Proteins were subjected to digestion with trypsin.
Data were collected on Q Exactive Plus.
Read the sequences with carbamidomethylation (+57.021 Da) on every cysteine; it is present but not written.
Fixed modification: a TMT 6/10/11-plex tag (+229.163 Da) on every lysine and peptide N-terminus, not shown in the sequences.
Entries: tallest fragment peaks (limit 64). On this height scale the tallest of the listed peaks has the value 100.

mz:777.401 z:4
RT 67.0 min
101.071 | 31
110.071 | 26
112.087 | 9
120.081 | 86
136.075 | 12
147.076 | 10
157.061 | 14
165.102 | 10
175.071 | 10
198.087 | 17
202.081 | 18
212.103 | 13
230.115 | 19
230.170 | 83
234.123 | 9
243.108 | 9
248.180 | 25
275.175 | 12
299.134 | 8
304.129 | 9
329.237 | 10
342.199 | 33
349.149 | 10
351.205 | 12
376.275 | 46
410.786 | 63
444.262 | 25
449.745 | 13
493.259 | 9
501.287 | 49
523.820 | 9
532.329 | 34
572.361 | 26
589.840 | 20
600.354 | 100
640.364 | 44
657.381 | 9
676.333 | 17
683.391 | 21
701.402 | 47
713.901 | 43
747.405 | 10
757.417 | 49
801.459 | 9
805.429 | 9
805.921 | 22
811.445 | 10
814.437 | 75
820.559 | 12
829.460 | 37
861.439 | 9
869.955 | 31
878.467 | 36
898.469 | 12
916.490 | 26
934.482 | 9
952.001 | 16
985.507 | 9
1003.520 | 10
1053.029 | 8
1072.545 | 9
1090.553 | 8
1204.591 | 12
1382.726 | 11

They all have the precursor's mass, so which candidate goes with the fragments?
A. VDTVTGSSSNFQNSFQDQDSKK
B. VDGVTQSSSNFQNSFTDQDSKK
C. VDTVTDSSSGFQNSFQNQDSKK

Candidate B. Matched b and y ions by option: 7 for A, 21 for B and 6 for C.

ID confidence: 99%
Labelled peaks:
imm(Q) 101.071
imm(F) 120.081
internal SS-CO 147.076
internal SS-H2O 157.061
internal SS 175.071
internal SN 202.081
internal TQ-H2O 212.103
internal TQ 230.115
tag ion 230.170
internal QN 243.108
b1 329.237
internal SNF 349.149
y1 376.275
y3^2 410.786
b2 444.262
b3 501.287
y5-NH3^2 523.820
y5^2 532.329
a4 572.361
y6^2 589.840
b4 600.354
y7^2 640.364
b5-H2O 683.391
b5 701.402
y8^2 713.901
y9^2 757.417
y10-H2O^2 805.429
y10-NH3^2 805.921
b6-H2O 811.445
y10^2 814.437
y3 820.559
b6 829.460
y11-NH3^2 869.955
y11^2 878.467
b7 916.490
y12^2 952.001
b8-H2O 985.507
b8 1003.520
b9-H2O 1072.545
b9 1090.553
b10 1204.591